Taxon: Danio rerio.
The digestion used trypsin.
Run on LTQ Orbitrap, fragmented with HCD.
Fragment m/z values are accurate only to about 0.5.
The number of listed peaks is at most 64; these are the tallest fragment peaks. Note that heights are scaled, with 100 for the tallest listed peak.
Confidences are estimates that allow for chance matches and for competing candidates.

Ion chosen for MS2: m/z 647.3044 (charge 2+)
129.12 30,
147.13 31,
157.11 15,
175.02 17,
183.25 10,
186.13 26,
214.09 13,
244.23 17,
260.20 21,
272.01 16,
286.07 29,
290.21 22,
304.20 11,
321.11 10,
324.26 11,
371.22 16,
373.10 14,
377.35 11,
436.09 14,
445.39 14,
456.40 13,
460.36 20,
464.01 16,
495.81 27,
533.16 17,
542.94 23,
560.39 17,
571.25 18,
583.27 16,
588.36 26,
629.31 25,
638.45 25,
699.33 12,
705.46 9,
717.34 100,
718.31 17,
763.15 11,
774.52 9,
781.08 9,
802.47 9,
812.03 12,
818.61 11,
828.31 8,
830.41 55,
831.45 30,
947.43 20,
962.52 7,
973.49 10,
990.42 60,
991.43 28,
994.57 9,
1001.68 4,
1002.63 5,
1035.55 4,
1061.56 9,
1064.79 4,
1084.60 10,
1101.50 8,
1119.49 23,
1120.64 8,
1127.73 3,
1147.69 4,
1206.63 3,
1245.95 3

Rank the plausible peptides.
1. SSEC[Carbamidomethyl]IEQAELK | 0.99

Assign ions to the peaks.
m/z 147.13: y1
m/z 260.20: y2
m/z 460.36: y4
m/z 588.36: y5
m/z 717.34: y6
m/z 830.41: y7
m/z 990.42: y8
m/z 495.81: y8++
m/z 1119.49: y9
m/z 560.39: y9++
m/z 1206.63: y10
m/z 175.02: b2
m/z 304.20: b3
m/z 464.01: b4
m/z 129.12: y1-H2O
m/z 371.22: y3-H2O
m/z 571.25: y5-NH3
m/z 699.33: y6-H2O
m/z 1101.50: y9-H2O
m/z 157.11: b2-H2O
m/z 286.07: b3-H2O
m/z 436.09: a4
m/z 638.45: parent-H2O++
m/z 718.31: y6 13C
m/z 831.45: y7 13C
m/z 991.43: y8 13C
m/z 1120.64: y9 13C

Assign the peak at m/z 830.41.
Ion: y7. m/z: 830.41. Corresponds to the last 7 residues (IEQAELK), charge 1+.

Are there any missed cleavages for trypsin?
No site was missed.